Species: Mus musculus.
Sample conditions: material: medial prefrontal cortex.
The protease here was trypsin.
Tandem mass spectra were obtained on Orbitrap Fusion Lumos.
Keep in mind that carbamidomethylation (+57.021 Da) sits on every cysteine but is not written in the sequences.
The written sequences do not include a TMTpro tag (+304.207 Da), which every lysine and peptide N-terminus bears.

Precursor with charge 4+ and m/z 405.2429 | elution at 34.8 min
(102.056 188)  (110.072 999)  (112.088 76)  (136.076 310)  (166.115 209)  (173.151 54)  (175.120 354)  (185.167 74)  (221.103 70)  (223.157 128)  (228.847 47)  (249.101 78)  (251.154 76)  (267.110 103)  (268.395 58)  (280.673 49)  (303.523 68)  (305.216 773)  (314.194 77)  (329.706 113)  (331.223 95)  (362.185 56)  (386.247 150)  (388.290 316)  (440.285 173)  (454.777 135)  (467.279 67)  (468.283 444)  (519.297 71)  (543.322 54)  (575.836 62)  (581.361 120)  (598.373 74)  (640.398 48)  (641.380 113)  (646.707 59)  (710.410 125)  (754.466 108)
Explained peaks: 102.056 (Imm-E) | 110.072 (Imm-H) | 112.088 (Imm-R-NH3) | 136.076 (Imm-Y) | 166.115 (y(2) 2+) | 175.120 (y(1)) | 223.157 (HL-CO internal) | 249.101 (EH-H2O internal) | 251.154 (HL internal) | 267.110 (EH internal) | 303.523 (y(7) 3+) | 305.216 (intact tag) | 314.194 (y(2)-NH3) | 329.706 (y(5) 2+) | 331.223 (y(2)) | 386.247 (y(6) 2+) | 440.285 (a(1)) | 454.777 (y(7) 2+) | 468.283 (b(1)) | 519.297 (y(8) 2+) | 575.836 (y(9) 2+) | 581.361 (b(2)) | 640.398 (y(5)-H2O) | 641.380 (y(5)-NH3) | 710.410 (b(3)) | 754.466 (y(6)-NH3)
Best candidate: YLEHLVIDRR (99%)
PTMs: only the fixed ones; Formula: C67[13C]7H121N19[15N]2O19; Theoretical neutral mass: 1616.9323 Da; Bonds covered: 7 of 9; Species: Mus musculus; Observed mass: 1616.942 Da; Residues whose order the peaks leave open: V6-D8